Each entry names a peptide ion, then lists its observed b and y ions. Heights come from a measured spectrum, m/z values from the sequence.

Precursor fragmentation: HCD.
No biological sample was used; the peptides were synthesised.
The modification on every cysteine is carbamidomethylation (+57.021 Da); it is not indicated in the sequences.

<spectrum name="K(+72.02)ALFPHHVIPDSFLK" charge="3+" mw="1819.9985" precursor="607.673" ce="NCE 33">
<mz_array>147.113 260.197 272.160 385.245 452.245 494.297 528.298 532.313 558.322 596.827 645.354 706.377 766.425 775.430 810.948 819.461 918.529 1055.588 1115.636 1192.647</mz_array>
<intensity_array>100 55 67 87 17 36 61 14 28 43 75 99 31 31 36 58 82 40 24 17</intensity_array>
<ann>"y1" "y2" "b2" "b3" "b7 2+" "y4" "y9 2+" "b4" "b9 2+" "y10 2+" "y11 2+" "y6" "b6" "y13 2+" "y14 2+" "y7" "y8" "y9" "b9" "y10"</ann>
</spectrum>

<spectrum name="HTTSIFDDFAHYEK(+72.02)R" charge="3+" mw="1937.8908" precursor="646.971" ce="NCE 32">
<mz_array>175.119 239.114 340.162 375.235 402.704 438.222 504.278 511.756 569.270 636.786 667.341 700.318 718.318 756.859 782.839 800.376 802.373 804.400 850.899 875.437 882.897 901.423 917.400 1022.505 1064.468 1135.505 1137.532 1252.559 1399.628 1512.712</mz_array>
<intensity_array>61 100 7 53 48 22 38 27 31 10 83 26 1 11 2 18 6 61 34 35 6 34 26 11 1 17 23 12 12 2</intensity_array>
<ann>"y1" "b2" "b3" "y2" "y5 2+" "y6 2+" "y3" "y7 2+" "y8 2+" "b11 2+" "y4" "y10 2+" "b12 2+" "y11 2+" "b13 2+" "y12 2+" "b7" "y5" "y13 2+" "y6" "b14 2+" "y14 2+" "b8" "y7" "b9" "b10" "y8" "y9" "y10" "y11"</ann>
</spectrum>

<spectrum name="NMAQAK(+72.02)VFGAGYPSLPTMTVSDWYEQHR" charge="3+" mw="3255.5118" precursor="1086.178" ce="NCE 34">
<mz_array>175.119 246.091 312.178 317.128 440.236 445.186 459.714 516.224 517.228 569.279 716.340 726.322 732.342 815.408 825.372 918.422 962.476 973.957 1019.492 1019.498 1033.449 1090.535 1120.481 1147.556 1219.549 1221.563 1320.597 1451.637 1552.685 1649.738 1849.854 1946.906</mz_array>
<intensity_array>25 38 16 29 17 12 3 22 5 13 18 7 21 13 31 48 5 21 5 5 20 5 55 5 22 6 31 12 12 100 6 21</intensity_array>
<ann>"y1" "b2" "y2" "b3" "y3" "b4" "y6 2+" "b5" "y7 2+" "y4" "b6" "y11 2+" "y5" "b7" "y13 2+" "y6" "b8" "y16 2+" "b19 2+" "b9" "y7" "b10" "y8" "b11" "y9" "y21 2+" "y10" "y11" "y12" "y13" "y15" "y16"</ann>
</spectrum>

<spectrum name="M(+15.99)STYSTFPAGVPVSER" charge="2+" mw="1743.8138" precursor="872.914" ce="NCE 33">
<mz_array>175.119 235.075 304.162 336.122 391.194 456.251 499.186 587.315 686.383 743.405 814.442 911.495 1058.563 1159.611 1246.643 1409.706 1510.754</mz_array>
<intensity_array>9 24 2 8 3 1 2 42 2 10 6 100 28 18 24 12 4</intensity_array>
<ann>"y1" "b2" "y2" "b3" "y3" "y9 2+" "b4" "y5" "y6" "y7" "y8" "y9" "y10" "y11" "y12" "y13" "y14"</ann>
</spectrum>

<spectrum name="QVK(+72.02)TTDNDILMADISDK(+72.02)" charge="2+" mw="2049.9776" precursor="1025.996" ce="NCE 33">
<mz_array>219.134 228.134 428.250 529.298 630.346 745.373 1077.550 1522.694</mz_array>
<intensity_array>100 1 1 3 7 8 3 2</intensity_array>
<ann>"y1" "b2" "b3" "b4" "b5" "b6" "y9" "y13"</ann>
</spectrum>

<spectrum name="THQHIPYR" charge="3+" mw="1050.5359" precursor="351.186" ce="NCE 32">
<mz_array>175.119 218.121 239.114 252.619 274.663 309.161 338.182 343.193 357.688 367.172 435.235 475.751 504.231 548.319 617.315 685.378 813.437</mz_array>
<intensity_array>23 18 19 12 1 3 8 1 1 17 100 2 41 5 1 2 1</intensity_array>
<ann>"y1" "y3 2+" "b2" "b4 2+" "y4 2+" "b5 2+" "y2" "y5 2+" "b6 2+" "b3" "y3" "y7 2+" "b4" "y4" "b5" "y5" "y6"</ann>
</spectrum>

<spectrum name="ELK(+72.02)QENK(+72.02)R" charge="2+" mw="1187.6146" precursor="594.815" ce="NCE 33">
<mz_array>175.119 243.134 375.235 443.250 473.751 489.278 618.321 946.495 1059.579</mz_array>
<intensity_array>36 9 11 2 1 48 76 100 5</intensity_array>
<ann>"y1" "b2" "y2" "b3" "y6 2+" "y3" "y4" "y6" "y7"</ann>
</spectrum>

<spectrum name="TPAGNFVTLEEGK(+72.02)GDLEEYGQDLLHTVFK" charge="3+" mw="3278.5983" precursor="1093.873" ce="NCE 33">
<mz_array>147.113 197.128 199.108 270.145 294.181 393.250 441.209 494.297 588.278 631.356 687.346 725.372 901.478 972.551 1030.520 1157.631 1216.584 1297.137 1320.695 1449.737 1505.738 1578.780 1691.864 1863.912</mz_array>
<intensity_array>56 24 40 27 56 22 26 51 30 79 31 19 20 25 33 100 28 33 64 45 35 27 22 29</intensity_array>
<ann>"y1" "y3 2+" "b2" "b3" "y2" "y3" "b5" "y4" "b6" "y5" "b7" "y12 2+" "b9" "y8" "b10" "y10" "b12" "y22 2+" "y11" "y12" "y26 2+" "y13" "y14" "y16"</ann>
</spectrum>

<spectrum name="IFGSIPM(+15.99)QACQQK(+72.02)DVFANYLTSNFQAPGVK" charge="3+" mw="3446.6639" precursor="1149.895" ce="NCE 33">
<mz_array>147.113 246.181 261.160 303.203 318.181 400.255 405.213 471.293 518.297 599.351 746.420 860.462 947.495 961.481 969.958 1048.542 1161.626 1324.690 1438.733 1509.770 1656.838</mz_array>
<intensity_array>12 5 16 5 7 100 26 29 11 9 9 11 21 3 5 41 26 11 11 5 5</intensity_array>
<ann>"y1" "y2" "b2" "y3" "b3" "y4" "b4" "y5" "b5" "y6" "y7" "y8" "y9" "b9" "b16 2+" "y10" "y11" "y12" "y13" "y14" "y15"</ann>
</spectrum>

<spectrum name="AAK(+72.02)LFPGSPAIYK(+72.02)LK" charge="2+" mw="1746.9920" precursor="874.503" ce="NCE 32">
<mz_array>143.081 147.113 260.197 343.198 379.216 452.779 456.282 460.313 471.258 496.295 573.332 603.350 623.376 644.850 646.866 700.403 736.460 807.497 844.456 904.550 991.582 1048.604 1145.656 1292.725 1405.809</mz_array>
<intensity_array>3 5 4 100 1 1 20 8 1 1 1 8 15 1 1 2 4 1 2 17 3 10 77 33 6</intensity_array>
<ann>"b2" "y1" "y2" "b3" "b7 2+" "y7 2+" "b4" "y3" "b9 2+" "y8 2+" "y10 2+" "b5" "y4" "b12 2+" "y11 2+" "b6" "y5" "y6" "b8" "y7" "y8" "y9" "y10" "y11" "y12"</ann>
</spectrum>

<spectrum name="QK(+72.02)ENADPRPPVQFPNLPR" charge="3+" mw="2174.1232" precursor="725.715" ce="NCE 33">
<mz_array>175.119 272.172 298.679 329.182 385.256 458.225 499.299 534.303 572.267 582.830 596.352 660.880 709.407 716.863 743.420 758.332 766.920 790.397 802.439 859.460 871.478 923.982 970.547 1024.040 1067.600 1164.652 1304.659</mz_array>
<intensity_array>2 1 1 3 1 1 1 1 1 4 3 1 100 1 1 1 1 1 1 4 1 6 1 1 1 8 1</intensity_array>
<ann>"y1" "y2" "y5 2+" "b2" "y3" "b3" "y4" "y9 2+" "b4" "y10 2+" "y5" "y11 2+" "y12 2+" "b12 2+" "y6" "b6" "y13 2+" "b13 2+" "y14 2+" "y15 2+" "y7" "y16 2+" "y8" "y17 2+" "y9" "y10" "b11"</ann>
</spectrum>